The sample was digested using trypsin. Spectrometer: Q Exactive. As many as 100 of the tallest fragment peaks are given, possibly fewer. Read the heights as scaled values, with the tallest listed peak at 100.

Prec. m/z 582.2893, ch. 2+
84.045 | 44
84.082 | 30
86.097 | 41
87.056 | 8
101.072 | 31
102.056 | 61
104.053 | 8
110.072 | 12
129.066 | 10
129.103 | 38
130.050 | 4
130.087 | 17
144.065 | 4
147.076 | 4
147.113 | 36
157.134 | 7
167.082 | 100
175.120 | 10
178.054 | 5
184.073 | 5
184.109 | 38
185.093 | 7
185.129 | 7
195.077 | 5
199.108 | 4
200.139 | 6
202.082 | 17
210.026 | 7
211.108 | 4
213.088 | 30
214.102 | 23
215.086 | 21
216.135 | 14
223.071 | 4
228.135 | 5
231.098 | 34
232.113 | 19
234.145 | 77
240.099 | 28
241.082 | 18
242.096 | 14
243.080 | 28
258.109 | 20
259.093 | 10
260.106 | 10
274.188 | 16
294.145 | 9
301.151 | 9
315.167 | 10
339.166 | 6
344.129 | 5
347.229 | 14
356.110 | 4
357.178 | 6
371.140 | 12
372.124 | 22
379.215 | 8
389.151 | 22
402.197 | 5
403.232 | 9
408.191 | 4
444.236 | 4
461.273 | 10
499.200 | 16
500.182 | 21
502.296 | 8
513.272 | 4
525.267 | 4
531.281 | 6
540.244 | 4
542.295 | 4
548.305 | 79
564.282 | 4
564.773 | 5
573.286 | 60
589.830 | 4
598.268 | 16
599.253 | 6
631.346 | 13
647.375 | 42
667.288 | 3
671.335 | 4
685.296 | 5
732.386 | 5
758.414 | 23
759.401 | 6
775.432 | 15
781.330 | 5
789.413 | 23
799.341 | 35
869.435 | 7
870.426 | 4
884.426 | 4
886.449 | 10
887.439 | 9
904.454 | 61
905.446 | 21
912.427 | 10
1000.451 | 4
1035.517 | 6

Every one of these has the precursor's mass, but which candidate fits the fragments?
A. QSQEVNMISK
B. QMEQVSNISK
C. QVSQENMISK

Select B (QMEQVSNISK).

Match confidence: firm, 99%
Assignments: {"y1": 147.113, "y2": 234.145, "y3": 347.229, "y4": 461.273, "y5": 548.305, "y6": 647.375, "y7": 775.432, "y9": 1035.517, "b2": 260.106, "b3": 389.151, "y1-H2O": 129.103, "y1-NH3": 130.087, "y2-H2O": 216.135, "y5-NH3": 531.281, "y7-H2O²⁺": 379.215, "b2-H2O": 242.096, "b2-NH3": 243.080, "b3-H2O": 371.140, "b3-NH3": 372.124, "b4-H2O": 499.200, "b4-NH3": 500.182, "b5-H2O": 598.268, "b5-NH3": 599.253, "b6-H2O": 685.296, "b7-H2O": 799.341, "b8-H2O": 912.427, "b9-NH3": 1000.451, "a1": 101.072, "a2": 232.113, "parent-H2O²⁺": 573.286, "SN-H2O internal": 184.073, "QV-CO internal": 200.139, "SN internal": 202.082, "QV internal": 228.135, "EQ-H2O internal": 240.099, "EQ internal": 258.109, "VSN internal": 301.151, "QVS internal": 315.167, "EQV-H2O internal": 339.166, "EQV internal": 357.178, "SNIS internal": 402.197, "immonium E-H2O": 84.045, "immonium K-NH3": 84.082, "immonium L/I": 86.097, "immonium N": 87.056, "immonium E": 102.056, "immonium M": 104.053}